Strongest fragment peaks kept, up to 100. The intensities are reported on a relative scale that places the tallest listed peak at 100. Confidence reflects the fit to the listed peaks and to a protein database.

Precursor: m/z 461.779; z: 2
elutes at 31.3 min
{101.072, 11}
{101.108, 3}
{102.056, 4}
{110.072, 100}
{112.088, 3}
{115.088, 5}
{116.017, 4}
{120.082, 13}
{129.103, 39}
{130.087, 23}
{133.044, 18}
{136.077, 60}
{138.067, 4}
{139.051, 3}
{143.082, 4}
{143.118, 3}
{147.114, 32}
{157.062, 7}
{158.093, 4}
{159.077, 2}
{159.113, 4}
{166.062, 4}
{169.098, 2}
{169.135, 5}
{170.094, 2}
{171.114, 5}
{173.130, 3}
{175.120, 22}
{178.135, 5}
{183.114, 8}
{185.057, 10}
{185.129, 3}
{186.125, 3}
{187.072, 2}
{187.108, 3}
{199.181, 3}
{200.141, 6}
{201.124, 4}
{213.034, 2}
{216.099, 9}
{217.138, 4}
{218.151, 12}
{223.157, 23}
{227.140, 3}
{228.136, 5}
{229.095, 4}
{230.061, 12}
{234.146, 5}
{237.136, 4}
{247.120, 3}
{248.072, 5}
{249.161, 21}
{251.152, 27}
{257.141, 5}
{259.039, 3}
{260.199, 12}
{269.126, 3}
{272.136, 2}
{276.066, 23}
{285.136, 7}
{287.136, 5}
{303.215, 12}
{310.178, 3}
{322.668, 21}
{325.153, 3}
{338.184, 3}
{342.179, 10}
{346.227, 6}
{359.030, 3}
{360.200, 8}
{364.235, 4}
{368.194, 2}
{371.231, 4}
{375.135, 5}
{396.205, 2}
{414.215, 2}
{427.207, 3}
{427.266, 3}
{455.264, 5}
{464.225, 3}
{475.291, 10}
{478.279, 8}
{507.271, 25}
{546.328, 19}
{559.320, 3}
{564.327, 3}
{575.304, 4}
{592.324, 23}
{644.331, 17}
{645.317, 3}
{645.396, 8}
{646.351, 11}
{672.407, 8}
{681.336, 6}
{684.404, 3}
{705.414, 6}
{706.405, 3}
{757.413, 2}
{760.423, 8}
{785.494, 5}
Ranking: {"HLLNNIAK": "high"}
Chemical formula: C41H71N13O11 | Explained intensity: 39% | Protein: Transmembrane protein 135 N-terminal domain-containing protein (CAALFM_C106920CA, A0A1D8PDY5) | Organism: Candida albicans | Measured neutral mass: 921.543 Da | Stretches of unproven order: none
Fragment matches: 147.11 [y1], 218.15 [y2], 559.32 [y5], 672.41 [y6], 785.49 [y7], 251.15 [b2], 364.24 [b3], 478.28 [b4], 592.32 [b5], 705.41 [b6], 129.10 [y1-H2O], 130.09 [y1-NH3], 200.14 [y2-H2O], 201.12 [y2-NH3], 427.27 [y4-H2O], 346.23 [b3-H2O], 223.16 [a2], 564.33 [a5], 342.18 [int LNN], 455.26 [int LLNN], 101.11 [Imm-K], 110.07 [Imm-H]

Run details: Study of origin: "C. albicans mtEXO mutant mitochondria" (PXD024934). Sample from Candida albicans. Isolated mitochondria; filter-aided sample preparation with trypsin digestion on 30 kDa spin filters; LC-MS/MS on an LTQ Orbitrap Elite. Recorded for this sample: material: isolated mitochondria; extract: FASP trypsin digest. Proteins were proteolysed with trypsin. Instrument used: LTQ Orbitrap Elite. Fragmentation used: HCD.